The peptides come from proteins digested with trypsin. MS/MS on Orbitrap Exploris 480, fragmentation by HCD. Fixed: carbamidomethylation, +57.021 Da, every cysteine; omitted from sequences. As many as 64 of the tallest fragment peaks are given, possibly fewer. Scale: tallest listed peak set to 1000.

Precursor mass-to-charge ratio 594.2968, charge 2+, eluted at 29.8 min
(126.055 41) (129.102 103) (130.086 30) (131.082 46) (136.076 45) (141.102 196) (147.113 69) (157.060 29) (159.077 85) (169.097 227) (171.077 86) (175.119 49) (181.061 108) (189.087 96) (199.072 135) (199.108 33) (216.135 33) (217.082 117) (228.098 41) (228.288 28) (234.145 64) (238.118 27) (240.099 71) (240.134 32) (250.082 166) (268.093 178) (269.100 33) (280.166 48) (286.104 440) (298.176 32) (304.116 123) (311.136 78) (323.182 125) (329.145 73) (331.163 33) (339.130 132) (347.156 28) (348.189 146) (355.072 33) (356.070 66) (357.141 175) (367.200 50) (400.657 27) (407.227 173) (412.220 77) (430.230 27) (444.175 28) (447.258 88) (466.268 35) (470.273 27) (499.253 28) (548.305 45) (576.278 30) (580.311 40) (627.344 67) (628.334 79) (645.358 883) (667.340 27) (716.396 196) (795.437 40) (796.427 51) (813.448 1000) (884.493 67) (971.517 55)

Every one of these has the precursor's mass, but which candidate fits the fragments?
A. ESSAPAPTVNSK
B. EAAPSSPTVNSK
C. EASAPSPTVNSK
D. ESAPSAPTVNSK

Answer: A

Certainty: confident
Annotated peaks: 129.102 is y1-H2O+, 130.086 is y1-NH3+, 131.082 is int(SA-CO), 141.102 is int(AP-CO), 147.113 is y1+, 159.077 is int(SA), 169.097 is int(AP), 189.087 is a2+, 199.072 is b2-H2O+, 199.108 is int(PT), 216.135 is y2-H2O+, 217.082 is b2+, 234.145 is y2+, 240.134 is int(APA), 280.166 is int(PTV-H2O), 286.104 is b3-H2O+, 298.176 is int(PTV), 304.116 is b3+, 323.182 is y6++, 331.163 is y3-NH3+, 348.189 is y3+, 357.141 is b4-H2O+, 367.200 is int(PAPT), 407.227 is y8++, 412.220 is int(PTVN), 430.230 is y4-NH3+, 447.258 is y4+, 466.268 is int(PAPTV), 499.253 is int(PTVNS), 548.305 is y5+, 580.311 is int(PAPTVN), 627.344 is y6-H2O+, 628.334 is y6-NH3+, 645.358 is y6+, 716.396 is y7+, 795.437 is y8-H2O+, 796.427 is y8-NH3+, 813.448 is y8+, 884.493 is y9+, 971.517 is y10+